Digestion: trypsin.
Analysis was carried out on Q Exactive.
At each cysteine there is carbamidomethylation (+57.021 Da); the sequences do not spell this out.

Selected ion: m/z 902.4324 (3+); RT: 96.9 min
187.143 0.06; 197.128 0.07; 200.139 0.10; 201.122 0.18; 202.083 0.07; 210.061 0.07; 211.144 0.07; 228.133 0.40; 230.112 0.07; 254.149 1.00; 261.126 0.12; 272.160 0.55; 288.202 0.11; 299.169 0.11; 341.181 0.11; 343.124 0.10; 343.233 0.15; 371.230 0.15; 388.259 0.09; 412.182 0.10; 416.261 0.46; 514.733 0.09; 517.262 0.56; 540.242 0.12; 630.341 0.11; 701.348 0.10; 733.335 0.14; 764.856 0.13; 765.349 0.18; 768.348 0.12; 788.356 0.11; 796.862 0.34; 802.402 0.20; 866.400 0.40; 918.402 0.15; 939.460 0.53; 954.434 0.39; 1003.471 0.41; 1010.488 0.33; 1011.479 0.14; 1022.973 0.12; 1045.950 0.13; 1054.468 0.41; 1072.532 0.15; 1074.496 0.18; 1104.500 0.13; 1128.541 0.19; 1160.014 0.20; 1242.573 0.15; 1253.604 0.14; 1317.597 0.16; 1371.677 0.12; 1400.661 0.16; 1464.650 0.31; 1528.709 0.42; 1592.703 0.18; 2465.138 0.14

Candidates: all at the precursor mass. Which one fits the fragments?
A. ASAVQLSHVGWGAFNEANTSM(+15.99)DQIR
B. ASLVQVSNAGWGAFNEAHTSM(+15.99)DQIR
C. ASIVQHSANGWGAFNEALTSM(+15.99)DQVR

Option B: ASLVQVSNAGWGAFNEAHTSM(+15.99)DQIR.

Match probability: 99%
Matched peaks:
ion	m/z
y2	288.202
y3	416.261
y6	765.349
y7	866.400
y8	1003.471
y9	1074.496
y11	1317.597
y12	1464.650
y13^2	768.348
y14	1592.703
y14^2	796.862
y16^2	918.402
y19^2	1054.468
b3	272.160
b4	371.230
y7-64	802.402
y8-64	939.460
y12-64	1400.661
y14-64	1528.709
y14-64^2	764.856
y14-17^2	788.356
y19-17^2	1045.950
b3-18	254.149
b14-17	1371.677
a4	343.233
int VQ-28	200.139
int SL	201.122
int SN	202.083
int VQ	228.133